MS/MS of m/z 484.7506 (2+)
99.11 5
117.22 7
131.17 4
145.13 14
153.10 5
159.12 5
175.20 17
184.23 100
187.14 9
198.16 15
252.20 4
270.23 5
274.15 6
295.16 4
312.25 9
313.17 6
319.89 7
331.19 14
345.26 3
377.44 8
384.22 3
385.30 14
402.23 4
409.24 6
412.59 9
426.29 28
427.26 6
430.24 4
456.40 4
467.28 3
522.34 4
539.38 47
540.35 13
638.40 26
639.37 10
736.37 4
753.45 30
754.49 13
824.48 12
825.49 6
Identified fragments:
m/z 175.20: y1 +R
m/z 312.25: y2 +H
m/z 426.29: y3 +N
m/z 539.38: y4 +I
m/z 270.23: y4++
m/z 638.40: y5 +V
m/z 319.89: y5++
m/z 753.45: y6 +D
m/z 377.44: y6++
m/z 824.48: y7 +A
m/z 456.40: y8++ +S
m/z 145.13: b2 +GS
m/z 331.19: b4 +AD
m/z 430.24: b5 +V
m/z 295.16: y2-NH3
m/z 409.24: y3-NH3
m/z 522.34: y4-NH3
m/z 736.37: y6-NH3
m/z 198.16: b3-H2O
m/z 117.22: a2
m/z 402.23: a5
m/z 427.26: y3 M+1
m/z 540.35: y4 M+1
m/z 754.49: y6 M+1
m/z 825.49: y7 M+1
Top hit: GSADVINHR
Assignment confidence: 99%
Formula: C39H65N15O14 | Error: +3.2 ppm | Organism: Trypanosoma brucei | Measured neutral mass: 967.487 Da

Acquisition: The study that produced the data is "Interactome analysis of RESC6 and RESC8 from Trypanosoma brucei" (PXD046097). The sample was prepared from Trypanosoma brucei. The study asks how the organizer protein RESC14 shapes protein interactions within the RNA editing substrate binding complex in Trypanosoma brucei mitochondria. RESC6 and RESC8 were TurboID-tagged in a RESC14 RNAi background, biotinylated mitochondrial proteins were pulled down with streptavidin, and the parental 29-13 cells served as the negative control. Sample details: strain: procyclic form 29-13; material: mitochondrial extract; extract: streptavidin pulldown of biotinylated proteins; genotype: RESC6-TurboID, RESC14 RNAi. Peptides were produced with trypsin as the protease. Instrument and fragmentation method: Orbitrap Fusion Lumos, HCD. Fragment tolerance: 0.5 m/z.